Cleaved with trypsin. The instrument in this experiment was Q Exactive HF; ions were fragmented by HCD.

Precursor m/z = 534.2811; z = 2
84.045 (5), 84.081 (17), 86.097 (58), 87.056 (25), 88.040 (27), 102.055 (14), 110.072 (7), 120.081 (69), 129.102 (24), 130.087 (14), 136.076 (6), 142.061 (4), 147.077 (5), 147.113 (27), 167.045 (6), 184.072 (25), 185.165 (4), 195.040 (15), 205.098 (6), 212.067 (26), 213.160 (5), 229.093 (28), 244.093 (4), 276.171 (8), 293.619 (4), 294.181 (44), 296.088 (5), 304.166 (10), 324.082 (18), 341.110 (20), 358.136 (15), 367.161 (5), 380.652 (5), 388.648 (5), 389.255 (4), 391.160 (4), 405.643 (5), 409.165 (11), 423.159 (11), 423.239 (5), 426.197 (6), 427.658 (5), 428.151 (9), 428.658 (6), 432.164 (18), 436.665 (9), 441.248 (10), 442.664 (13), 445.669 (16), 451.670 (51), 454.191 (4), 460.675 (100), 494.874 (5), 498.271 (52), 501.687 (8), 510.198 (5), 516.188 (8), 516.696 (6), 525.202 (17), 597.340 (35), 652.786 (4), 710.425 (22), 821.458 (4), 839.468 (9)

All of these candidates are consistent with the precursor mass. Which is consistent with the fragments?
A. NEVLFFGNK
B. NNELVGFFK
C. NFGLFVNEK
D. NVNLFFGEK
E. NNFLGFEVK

Option: B; peptide: NNELVGFFK. A count of matched b and y ions gives 2 for A, 9 for B, 1 for C, 2 for D and 3 for E.

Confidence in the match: 99%
Marked peaks: imm(E-H2O) 84.045 | imm(K-NH3) 84.081 | imm(L/I) 86.097 | a1 87.056 | imm(E) 102.055 | imm(F) 120.081 | y1-H2O 129.102 | y1-NH3 130.087 | y1 147.113 | internal LV-CO 185.165 | internal GF 205.098 | b2-NH3 212.067 | internal LV 213.160 | b2 229.093 | internal NE 244.093 | y2-H2O 276.171 | y2 294.181 | internal VGF 304.166 | b3-NH3 341.110 | b3 358.136 | y3-H2O 423.239 | y3 441.248 | b4-NH3 454.191 | y4 498.271 | y5 597.340 | y6 710.425 | y7-H2O 821.458 | y7 839.468